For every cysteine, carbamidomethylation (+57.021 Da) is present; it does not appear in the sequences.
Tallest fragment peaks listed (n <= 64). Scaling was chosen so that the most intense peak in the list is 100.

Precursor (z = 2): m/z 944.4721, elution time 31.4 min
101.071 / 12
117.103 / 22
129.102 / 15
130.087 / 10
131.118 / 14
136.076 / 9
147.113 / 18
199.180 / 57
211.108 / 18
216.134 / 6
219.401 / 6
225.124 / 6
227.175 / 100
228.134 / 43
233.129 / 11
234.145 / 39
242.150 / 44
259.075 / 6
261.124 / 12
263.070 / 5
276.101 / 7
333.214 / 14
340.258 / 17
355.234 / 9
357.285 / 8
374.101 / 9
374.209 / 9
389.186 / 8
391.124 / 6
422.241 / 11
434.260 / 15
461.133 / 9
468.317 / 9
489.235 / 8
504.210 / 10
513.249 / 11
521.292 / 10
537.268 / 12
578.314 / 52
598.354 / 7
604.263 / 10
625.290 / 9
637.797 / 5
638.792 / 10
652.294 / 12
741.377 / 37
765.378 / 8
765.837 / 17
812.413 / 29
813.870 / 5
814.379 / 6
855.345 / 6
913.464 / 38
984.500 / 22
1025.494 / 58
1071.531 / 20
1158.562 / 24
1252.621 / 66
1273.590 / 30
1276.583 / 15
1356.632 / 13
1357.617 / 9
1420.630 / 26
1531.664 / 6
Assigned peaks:
101.071	immonium Q
129.102	y(1)-H2O
130.087	y(1)-NH3
136.076	immonium Y
147.113	y(1)
199.180	a(2)
216.134	y(2)-H2O
227.175	b(2)
234.145	y(2)
242.150	internal LQ
263.070	internal M(ox)D
276.101	internal QM(ox)
333.214	y(3)
340.258	b(3)
355.234	internal LLQ
389.186	internal LQM(ox)
434.260	y(4)
468.317	b(4)
504.210	internal LQM(ox)D
521.292	y(5)
578.314	y(6)
741.377	y(7)
765.837	y(15)-H2O++
812.413	y(8)
913.464	y(9)
984.500	y(10)
1071.531	y(11)
1158.562	y(12)
1273.590	y(13)
1356.632	y(14)-CH4SO
1420.630	y(14)
1531.664	y(15)-NH3
Proposed peptide: LLLQM(ox)DSSATAYGSTVSK
Match confidence: 0.99
Theoretical neutral mass: 1886.9295 Da
Precursor mass error: +0.1 ppm
Protein match: Apolipoprotein B-100 (APOB, P04114)
Location: 1146-1163
Neutral mass: 1886.930 Da
Order not fixed by the main ion series: none

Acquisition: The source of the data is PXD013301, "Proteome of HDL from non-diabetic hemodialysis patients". The sample was obtained from Homo sapiens. The protein sample was treated with trypsin for digestion. Instrument | Q Exactive.